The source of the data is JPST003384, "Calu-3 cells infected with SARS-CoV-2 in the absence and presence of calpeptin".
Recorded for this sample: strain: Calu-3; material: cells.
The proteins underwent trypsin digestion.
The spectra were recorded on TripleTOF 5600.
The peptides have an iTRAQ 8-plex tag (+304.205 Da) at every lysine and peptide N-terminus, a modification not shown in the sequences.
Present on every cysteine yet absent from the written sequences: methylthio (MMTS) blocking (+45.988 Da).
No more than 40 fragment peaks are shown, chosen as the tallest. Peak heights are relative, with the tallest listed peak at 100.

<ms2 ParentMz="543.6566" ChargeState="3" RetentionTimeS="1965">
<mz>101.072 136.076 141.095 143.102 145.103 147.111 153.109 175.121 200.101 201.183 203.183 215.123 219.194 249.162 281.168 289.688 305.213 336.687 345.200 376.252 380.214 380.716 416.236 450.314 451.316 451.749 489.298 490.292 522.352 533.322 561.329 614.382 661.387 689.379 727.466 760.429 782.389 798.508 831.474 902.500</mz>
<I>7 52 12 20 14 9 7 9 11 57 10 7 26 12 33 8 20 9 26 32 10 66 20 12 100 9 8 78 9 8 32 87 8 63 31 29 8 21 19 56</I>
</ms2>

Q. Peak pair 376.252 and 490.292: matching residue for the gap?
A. The interval measures 114.040 and matches asparagine (N), residue mass 114.043.

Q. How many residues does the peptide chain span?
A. It contains 10 residues.

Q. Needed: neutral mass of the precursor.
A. With 1.00728 as the proton mass, (m/z − 1.00728) × 3 = 1627.948 Da.

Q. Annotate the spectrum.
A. imm Q (101.072) | imm Y (136.076) | whole tag (305.213) | b1 (376.252) | y1 (451.316) | b2 (490.292) | b3 (561.329) | y2 (614.382) | b4 (689.379) | y3 (727.466) | b5 (760.429) | y4 (798.508) | b6 (831.474) | b7 (902.500)

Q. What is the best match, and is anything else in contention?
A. {"ANAQAAALYK": "99%"}

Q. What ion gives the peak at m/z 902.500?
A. mz=902.500; ion=b7; description=the first 7 residues (ANAQAAA), charge 1+